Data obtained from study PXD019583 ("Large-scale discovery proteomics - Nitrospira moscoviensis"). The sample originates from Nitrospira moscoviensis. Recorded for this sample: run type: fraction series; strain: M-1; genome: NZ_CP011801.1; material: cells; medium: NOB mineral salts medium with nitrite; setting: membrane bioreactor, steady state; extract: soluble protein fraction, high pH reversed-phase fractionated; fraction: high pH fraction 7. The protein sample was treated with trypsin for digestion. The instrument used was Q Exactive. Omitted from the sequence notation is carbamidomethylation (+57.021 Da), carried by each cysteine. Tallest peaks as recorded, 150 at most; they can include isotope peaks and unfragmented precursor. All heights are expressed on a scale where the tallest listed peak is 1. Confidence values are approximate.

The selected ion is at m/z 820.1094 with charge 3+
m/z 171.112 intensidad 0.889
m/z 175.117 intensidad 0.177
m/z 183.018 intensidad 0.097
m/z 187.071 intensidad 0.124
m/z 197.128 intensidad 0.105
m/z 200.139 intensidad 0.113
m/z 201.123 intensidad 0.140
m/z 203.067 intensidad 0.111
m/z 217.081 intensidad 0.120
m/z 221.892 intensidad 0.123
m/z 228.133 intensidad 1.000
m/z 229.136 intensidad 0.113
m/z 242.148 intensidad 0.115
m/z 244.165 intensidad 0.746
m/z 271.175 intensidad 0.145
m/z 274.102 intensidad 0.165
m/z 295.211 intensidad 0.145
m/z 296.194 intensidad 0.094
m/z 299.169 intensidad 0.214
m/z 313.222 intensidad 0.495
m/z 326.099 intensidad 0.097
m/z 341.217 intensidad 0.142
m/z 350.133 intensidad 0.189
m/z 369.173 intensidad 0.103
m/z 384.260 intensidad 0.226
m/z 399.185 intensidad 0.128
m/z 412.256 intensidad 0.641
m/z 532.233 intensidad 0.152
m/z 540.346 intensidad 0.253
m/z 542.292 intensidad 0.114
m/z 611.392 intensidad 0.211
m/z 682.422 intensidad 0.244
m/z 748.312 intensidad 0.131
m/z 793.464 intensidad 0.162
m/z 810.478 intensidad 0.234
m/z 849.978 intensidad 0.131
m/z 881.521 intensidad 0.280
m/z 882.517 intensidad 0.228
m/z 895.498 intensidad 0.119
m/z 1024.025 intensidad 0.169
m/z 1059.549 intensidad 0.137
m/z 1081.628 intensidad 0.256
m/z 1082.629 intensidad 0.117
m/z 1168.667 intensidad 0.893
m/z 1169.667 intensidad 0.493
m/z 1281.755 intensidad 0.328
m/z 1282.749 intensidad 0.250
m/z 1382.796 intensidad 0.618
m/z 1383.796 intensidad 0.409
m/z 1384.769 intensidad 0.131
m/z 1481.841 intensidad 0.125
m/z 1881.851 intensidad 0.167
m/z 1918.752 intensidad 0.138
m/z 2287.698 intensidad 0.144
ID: GLGIADSFDTVTISSLAQAAKPAPK (high, 99%)
Modifications: none
Chemical formula: C109H180N28O36
Precursor mass error: -2.1 ppm
Bond coverage: 16 of 24
Protein match: Haloacid dehalogenase, subfamily IA (NITMOv2_2468, A0A0K2GD49)
Residues: 148-172
Protein's organism: Nitrospira moscoviensis
Observed mass: 2457.306 Da
Residues whose order the peaks leave open: G1-L2, D6-T10, S15-L16, P22-A23, P24-K25
Ion assignments: 171.112 = b2 | 187.071 = internal-AD | 200.139 = a3 | 201.123 = internal-TV | 203.067 = internal-DS | 217.081 = internal-DT | 228.133 = b3 | 229.136 = b3 isotope | 242.148 = internal-GIA | 244.165 = y2 | 271.175 = internal-AAK | 274.102 = internal-ADS | 313.222 = a4 | 341.217 = b4 | 350.133 = internal-DSF | 384.260 = a5 | 412.256 = b5 | 540.346 = y5 | 611.392 = y6 | 682.422 = y7 | 793.464 = y8-NH3 | 810.478 = y8 | 881.521 = y9 | 882.517 = y9 isotope | 1024.025 = b21 2+ | 1059.549 = y21 2+ | 1081.628 = y11 | 1082.629 = y11 isotope | 1168.667 = y12 | 1169.667 = y12 isotope | 1281.755 = y13 | 1282.749 = y13 isotope | 1382.796 = y14 | 1383.796 = y14 isotope | 1481.841 = y15